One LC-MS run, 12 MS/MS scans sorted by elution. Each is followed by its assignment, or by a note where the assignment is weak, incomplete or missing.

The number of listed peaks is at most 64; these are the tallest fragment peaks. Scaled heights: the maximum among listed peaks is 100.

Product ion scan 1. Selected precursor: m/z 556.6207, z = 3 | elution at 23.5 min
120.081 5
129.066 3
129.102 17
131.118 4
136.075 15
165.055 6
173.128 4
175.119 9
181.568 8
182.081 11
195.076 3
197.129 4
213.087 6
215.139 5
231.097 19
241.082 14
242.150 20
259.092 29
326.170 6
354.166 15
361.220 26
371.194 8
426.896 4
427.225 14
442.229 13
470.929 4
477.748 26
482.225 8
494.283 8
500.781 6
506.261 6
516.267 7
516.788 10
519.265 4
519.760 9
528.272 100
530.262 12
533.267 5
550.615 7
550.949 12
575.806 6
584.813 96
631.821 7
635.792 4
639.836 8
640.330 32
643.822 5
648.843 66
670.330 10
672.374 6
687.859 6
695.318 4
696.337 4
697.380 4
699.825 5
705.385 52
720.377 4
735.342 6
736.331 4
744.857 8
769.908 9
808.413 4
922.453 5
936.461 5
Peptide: EELQITAGRHGDSVR - near certain, 99%
Assignments: 175.119 y1; 361.220 y3; 533.267 y5; 670.330 y6; 442.229 y8(2+); 477.748 y9(2+); 528.272 y10(2+); 584.813 y11(2+); 648.843 y12(2+); 705.385 y13(2+); 769.908 y14(2+); 259.092 b2; 808.413 y7-H2O; 519.265 y10-H2O(2+); 519.760 y10-NH3(2+); 575.806 y11-H2O(2+); 639.836 y12-H2O(2+); 640.330 y12-NH3(2+); 241.082 b2-H2O; 354.166 b3-H2O; 482.225 b4-H2O; 231.097 a2; 550.615 precursor-H2O(3+); 550.949 precursor-NH3(3+); 129.066 AG internal; 197.129 IT-H2O internal; 215.139 IT internal; 242.150 LQ internal; 371.194 ELQ internal

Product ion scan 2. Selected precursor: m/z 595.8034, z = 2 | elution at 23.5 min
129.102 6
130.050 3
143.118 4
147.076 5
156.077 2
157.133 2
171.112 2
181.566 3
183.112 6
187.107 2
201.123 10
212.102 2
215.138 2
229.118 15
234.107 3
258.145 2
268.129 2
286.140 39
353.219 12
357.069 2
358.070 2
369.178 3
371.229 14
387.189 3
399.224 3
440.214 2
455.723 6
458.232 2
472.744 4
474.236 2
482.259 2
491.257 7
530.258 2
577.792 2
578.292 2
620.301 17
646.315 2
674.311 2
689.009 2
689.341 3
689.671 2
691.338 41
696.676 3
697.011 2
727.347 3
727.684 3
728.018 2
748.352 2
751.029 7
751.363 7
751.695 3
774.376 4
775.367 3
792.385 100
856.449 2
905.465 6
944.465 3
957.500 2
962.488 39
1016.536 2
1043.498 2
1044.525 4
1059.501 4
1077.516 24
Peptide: LDGLTAERTSQ - near certain, 99%
Assignments: 147.076 y1; 234.107 y2; 491.257 y4; 620.301 y5; 691.338 y6; 792.385 y7; 905.465 y8; 962.488 y9; 1077.516 y10; 229.118 b2; 286.140 b3; 399.224 b4; 856.449 b8; 957.500 b9; 1044.525 b10; 130.050 y1-NH3; 674.311 y6-NH3; 774.376 y7-H2O; 472.744 y9-H2O(2+); 1059.501 y10-H2O; 530.258 y10-H2O(2+); 268.129 b3-H2O; 482.259 b5-H2O; 201.123 a2; 258.145 a3; 371.229 a4; 1016.536 a10; 143.118 GL-CO internal; 171.112 GL internal; 215.138 LT internal; 387.189 DGLT internal; 458.232 TAER internal

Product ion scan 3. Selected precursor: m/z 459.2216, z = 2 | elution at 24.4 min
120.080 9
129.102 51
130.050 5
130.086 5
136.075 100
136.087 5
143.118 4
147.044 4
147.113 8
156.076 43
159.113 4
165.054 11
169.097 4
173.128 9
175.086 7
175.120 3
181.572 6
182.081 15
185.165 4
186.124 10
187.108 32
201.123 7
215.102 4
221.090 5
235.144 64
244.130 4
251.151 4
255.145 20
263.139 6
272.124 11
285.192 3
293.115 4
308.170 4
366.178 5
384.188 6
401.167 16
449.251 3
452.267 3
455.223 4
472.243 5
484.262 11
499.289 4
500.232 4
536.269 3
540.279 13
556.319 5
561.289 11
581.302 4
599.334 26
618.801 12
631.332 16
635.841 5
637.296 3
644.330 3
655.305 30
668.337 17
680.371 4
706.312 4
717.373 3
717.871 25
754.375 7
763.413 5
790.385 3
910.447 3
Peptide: YVDGVEVH - near certain, 99%
Assignments: 156.076 y1; 255.145 y2; 384.188 y3; 540.279 y5; 655.305 y6; 754.375 y7; 263.139 b2; 366.178 y3-H2O; 637.296 y6-H2O; 235.144 a2; 187.108 VD-CO internal; 215.102 VD internal; 272.124 VDG internal; 401.167 DGVE internal; 136.075 imm Y

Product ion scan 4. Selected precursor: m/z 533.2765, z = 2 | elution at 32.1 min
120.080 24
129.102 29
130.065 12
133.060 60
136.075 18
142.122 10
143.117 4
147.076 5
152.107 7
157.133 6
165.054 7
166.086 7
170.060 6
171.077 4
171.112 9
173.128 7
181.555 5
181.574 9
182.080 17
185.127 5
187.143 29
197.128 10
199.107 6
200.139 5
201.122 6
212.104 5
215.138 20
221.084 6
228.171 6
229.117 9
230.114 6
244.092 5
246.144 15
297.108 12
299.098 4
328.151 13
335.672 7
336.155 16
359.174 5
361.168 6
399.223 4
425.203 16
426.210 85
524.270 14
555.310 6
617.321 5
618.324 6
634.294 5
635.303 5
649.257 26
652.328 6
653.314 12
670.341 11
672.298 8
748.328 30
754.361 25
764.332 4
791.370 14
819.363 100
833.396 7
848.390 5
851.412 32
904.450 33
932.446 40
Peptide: LTPTEVKDY - near certain, 99%
Assignments: 182.080 y1; 297.108 y2; 425.203 y3; 524.270 y4; 653.314 y5; 754.361 y6; 851.412 y7; 426.210 y7(2+); 215.138 b2; 635.303 y5-H2O; 833.396 y7-H2O; 197.128 b2-H2O; 187.143 a2; 328.151 PTE internal; 555.310 PTEVK internal; 670.341 PTEVKD internal; 136.075 imm Y

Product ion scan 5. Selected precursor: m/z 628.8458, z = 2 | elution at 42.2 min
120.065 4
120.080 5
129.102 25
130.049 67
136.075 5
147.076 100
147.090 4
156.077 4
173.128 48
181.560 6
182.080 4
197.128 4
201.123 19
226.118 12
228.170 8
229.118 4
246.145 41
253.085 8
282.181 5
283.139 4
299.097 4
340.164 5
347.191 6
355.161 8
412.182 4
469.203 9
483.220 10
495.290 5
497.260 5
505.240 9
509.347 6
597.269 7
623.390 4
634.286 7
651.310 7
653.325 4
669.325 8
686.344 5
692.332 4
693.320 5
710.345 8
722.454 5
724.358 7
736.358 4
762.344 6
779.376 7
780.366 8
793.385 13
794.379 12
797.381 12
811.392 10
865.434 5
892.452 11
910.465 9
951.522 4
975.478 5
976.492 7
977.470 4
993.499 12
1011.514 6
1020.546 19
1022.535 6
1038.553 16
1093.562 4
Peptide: KVPAINVNDSVT - very likely, 90%
Assignments: 120.065 y1; 228.170 b2; 509.347 b5; 623.390 b6; 722.454 b7; 951.522 b9; 1038.553 b10; 201.123 y2-H2O; 1011.514 y10-H2O; 1020.546 b10-H2O

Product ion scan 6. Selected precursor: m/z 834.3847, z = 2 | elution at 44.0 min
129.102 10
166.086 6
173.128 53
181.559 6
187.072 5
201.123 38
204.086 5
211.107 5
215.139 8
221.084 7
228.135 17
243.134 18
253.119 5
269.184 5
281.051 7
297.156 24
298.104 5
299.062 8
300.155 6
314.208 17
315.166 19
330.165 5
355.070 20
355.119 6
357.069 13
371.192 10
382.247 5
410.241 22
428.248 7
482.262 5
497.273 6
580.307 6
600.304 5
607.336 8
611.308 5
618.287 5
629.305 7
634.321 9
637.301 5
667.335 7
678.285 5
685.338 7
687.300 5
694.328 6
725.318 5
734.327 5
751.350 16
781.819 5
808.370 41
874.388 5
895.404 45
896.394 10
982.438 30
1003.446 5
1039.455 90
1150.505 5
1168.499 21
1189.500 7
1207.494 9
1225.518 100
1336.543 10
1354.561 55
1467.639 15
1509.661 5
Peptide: SLLEGEGSSGGGGRGGGSF - near certain, 99%
Assignments: 166.086 y1; 253.119 y2; 637.301 y7; 694.328 y8; 751.350 y9; 808.370 y10; 895.404 y11; 982.438 y12; 1039.455 y13; 1168.499 y14; 1225.518 y15; 1354.561 y16; 1467.639 y17; 734.327 y17(2+); 201.123 b2; 314.208 b3; 1336.543 y16-H2O; 725.318 y17-H2O(2+); 482.262 b5-H2O; 611.308 b6-H2O; 173.128 a2; 187.072 EG internal; 215.139 LE-CO internal; 243.134 LE internal; 300.155 LEG internal

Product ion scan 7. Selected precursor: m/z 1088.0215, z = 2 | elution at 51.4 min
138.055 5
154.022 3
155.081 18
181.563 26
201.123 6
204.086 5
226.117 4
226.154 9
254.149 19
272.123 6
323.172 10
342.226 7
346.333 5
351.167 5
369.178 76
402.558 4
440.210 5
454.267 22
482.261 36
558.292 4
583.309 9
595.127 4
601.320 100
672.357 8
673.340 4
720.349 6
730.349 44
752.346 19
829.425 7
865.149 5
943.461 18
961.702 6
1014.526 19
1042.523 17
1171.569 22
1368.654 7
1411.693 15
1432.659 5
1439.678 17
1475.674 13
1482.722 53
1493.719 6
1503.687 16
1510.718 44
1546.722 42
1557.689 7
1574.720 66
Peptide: RNVSTGDVNVEM[Oxidation]NAAPGVDLT - very likely, 90%
Assignments: 601.320 y6; 672.357 y7; 730.349 b7; 829.425 b8; 943.461 b9; 1042.523 b10; 1171.569 b11; 1432.659 b13; 1503.687 b14; 752.346 b14(2+); 1574.720 b15; 583.309 y6-H2O; 1368.654 b13-CH4SO; 1510.718 b15-CH4SO; 1557.689 b15-NH3; 342.226 a3; 1546.722 a15; 155.081 PG internal; 226.117 APG internal; 254.149 PGV internal; 272.123 GDV internal; 369.178 PGVD internal; 482.261 PGVDL internal

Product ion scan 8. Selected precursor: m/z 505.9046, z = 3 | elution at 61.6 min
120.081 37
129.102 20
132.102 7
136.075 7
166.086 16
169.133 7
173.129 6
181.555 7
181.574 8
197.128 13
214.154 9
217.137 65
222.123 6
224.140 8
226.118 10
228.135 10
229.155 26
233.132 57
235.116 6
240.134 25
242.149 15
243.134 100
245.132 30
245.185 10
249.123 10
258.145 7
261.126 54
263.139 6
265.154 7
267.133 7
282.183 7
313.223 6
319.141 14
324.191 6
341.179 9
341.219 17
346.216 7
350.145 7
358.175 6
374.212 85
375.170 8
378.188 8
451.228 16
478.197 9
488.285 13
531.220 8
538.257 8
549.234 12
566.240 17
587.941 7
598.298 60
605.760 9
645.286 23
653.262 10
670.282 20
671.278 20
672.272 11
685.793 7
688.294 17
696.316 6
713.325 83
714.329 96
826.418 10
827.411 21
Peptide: DKNGDGTIDFREF via the M+2 peak - near certain, 99%
Assignments: 166.086 y1; 451.228 y3; 226.118 y3(2+); 598.298 y4; 713.325 y5; 826.418 y6; 358.175 b3; 688.294 b7; 670.282 b7-H2O; 120.081 imm F; 714.329 y5+i

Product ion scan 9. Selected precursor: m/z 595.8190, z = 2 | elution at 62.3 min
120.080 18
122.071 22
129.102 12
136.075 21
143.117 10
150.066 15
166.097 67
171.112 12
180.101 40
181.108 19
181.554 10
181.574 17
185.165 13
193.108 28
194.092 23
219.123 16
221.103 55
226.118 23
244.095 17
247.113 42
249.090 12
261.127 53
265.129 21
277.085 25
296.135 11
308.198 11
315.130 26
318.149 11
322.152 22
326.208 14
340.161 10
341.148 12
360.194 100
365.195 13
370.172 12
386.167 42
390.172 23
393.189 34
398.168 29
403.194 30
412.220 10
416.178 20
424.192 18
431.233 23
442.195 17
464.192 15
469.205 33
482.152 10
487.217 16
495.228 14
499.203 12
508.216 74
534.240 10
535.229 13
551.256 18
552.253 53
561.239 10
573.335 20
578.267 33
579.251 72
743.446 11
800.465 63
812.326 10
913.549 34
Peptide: M[Oxidation]ELGGLGERVL via the M+1 peak - likely, 70% or other - long shot, 30%
Assignments: 573.335 y5; 743.446 y7; 800.465 y8; 913.549 y9; 277.085 b2; 390.172 b3; 249.090 a2

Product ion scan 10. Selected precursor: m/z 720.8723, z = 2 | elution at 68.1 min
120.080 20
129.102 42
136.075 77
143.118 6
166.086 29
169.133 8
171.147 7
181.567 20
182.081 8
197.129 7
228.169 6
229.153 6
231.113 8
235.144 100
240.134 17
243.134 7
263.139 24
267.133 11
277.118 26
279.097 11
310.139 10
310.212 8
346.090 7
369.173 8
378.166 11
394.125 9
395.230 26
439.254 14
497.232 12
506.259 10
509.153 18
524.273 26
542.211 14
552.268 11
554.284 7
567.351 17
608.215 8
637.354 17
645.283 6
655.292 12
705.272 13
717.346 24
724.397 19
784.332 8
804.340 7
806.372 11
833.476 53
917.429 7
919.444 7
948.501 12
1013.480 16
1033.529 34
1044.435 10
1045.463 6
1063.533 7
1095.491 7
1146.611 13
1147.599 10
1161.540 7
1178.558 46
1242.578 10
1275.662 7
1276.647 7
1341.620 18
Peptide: KVPVGDQPPDIEF - very likely, 90%
Assignments: 166.086 y1; 717.346 y6; 228.169 b2; 724.397 b7; 1033.529 b10; 1146.611 b11; 1275.662 b12; 277.118 y2-H2O; 120.080 imm F

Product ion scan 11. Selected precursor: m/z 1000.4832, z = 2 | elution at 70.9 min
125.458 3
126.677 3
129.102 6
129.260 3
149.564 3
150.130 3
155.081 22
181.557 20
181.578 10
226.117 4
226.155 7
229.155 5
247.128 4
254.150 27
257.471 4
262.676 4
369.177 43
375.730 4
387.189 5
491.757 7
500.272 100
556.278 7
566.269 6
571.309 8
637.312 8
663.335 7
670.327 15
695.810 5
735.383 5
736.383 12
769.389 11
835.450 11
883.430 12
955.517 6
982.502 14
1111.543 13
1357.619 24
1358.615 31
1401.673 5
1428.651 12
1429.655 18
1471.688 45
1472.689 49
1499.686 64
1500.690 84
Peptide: RGQVGGDVNVEMDAAPGVDL via the M+1 peak - very likely, 90%
Assignments: 247.128 y2; 500.272 y5; 571.309 y6; 670.327 b7; 769.389 b8; 883.430 b9; 982.502 b10; 491.757 b10(2+); 1111.543 b11; 556.278 b11(2+); 1357.619 b13; 1428.651 b14; 1499.686 b15; 1471.688 a15; 226.117 APG internal; 254.150 PGV internal; 369.177 PGVD internal; 1358.615 b13+i; 1429.655 b14+i; 1472.689 a15+i; 1500.690 b15+i

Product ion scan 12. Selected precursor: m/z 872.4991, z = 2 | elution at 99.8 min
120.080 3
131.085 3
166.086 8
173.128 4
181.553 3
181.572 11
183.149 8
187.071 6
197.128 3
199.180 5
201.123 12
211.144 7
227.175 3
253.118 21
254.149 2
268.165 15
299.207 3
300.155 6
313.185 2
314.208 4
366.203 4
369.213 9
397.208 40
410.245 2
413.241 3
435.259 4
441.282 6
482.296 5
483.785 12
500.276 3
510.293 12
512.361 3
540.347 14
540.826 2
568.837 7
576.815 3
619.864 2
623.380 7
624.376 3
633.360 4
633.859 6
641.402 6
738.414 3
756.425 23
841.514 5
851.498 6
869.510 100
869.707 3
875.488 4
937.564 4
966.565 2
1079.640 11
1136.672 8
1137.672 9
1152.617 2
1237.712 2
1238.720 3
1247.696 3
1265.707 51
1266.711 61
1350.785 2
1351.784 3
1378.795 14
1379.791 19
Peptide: KGIAAVTDIPLGEIISF - near certain, 99%
Assignments: 166.086 y1; 253.118 y2; 366.203 y3; 875.488 y8; 299.207 b3; 441.282 b5; 540.347 b6; 641.402 b7; 756.425 b8; 869.510 b9; 435.259 b9(2+); 966.565 b10; 483.785 b10(2+); 1079.640 b11; 1136.672 b12; 568.837 b12(2+); 1265.707 b13; 633.360 b13(2+); 1378.795 b14; 623.380 b7-H2O; 624.376 b7-NH3; 738.414 b8-H2O; 851.498 b9-H2O; 1247.696 b13-H2O; 841.514 a9; 1237.712 a13; 173.128 VT-CO internal; 183.149 IP-CO internal; 187.071 GE internal; 199.180 II-CO internal; 201.123 VT internal; 211.144 IP internal; 227.175 II internal; 268.165 PLG internal; 300.155 LGE internal; 313.185 GIAA internal; 314.208 IIS internal; 397.208 PLGE internal; 413.241 LGEI internal; 510.293 PLGEI internal; 120.080 imm F; 633.859 b13(2+)+i; 1137.672 b12+i; 1238.720 a13+i; 1266.711 b13+i; 1379.791 b14+i

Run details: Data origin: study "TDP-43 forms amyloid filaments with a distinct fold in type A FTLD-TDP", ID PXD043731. The sample analysed here came from Homo sapiens. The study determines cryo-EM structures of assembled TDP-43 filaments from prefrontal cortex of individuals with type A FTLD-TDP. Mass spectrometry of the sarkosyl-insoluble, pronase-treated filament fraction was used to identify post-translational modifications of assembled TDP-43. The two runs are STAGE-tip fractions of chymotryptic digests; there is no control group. Protease: chymotrypsin. MS instrument: Orbitrap Eclipse | fragmentation: HCD.